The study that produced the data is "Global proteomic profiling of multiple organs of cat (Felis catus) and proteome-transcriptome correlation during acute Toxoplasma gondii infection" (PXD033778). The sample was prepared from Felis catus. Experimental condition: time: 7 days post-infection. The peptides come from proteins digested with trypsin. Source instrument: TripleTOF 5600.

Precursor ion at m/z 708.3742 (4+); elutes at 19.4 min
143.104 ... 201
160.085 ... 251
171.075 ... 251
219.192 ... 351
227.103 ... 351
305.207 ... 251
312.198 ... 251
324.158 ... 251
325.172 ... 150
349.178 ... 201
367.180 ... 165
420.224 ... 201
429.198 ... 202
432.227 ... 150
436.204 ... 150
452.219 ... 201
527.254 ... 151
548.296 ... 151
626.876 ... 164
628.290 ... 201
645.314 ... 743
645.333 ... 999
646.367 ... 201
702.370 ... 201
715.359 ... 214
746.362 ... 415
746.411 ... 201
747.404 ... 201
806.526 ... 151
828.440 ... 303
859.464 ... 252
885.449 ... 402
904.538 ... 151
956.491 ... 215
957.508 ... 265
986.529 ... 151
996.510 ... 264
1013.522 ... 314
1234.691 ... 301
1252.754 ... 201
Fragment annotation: y3+ +SSR 349.178; y4+ +A 420.224; y6+ +PQ 645.333; y8+ +LT 859.464; y10+ +GP 1013.522; b6+ 1252.754; b6++ 626.876; b13++ 986.529; y10-NH3+ 996.510; b2-H2O+ 806.526; int. PPE 324.158; int. PTET 429.198; int. PPEQ 452.219
Candidate sequences:
* [iTRAQ8plex]-SK[iTRAQ8plex]PTETPPEQNGPLTPQASSR: high
Elemental formula: C107[13C]14H200N34[15N]2O41
Monoisotopic mass: 2829.5082 Da
Protein: Synaptosomal-associated protein 29 (SNAP29, A0ABI8ADG3)
Residues: 125-145
Protein's organism: Felis catus
Neutral mass: 2829.468 Da
Residues whose order the peaks leave open: S1-T6, P7-N11, G12-P13, L14-T15, P16-Q17, S19-R21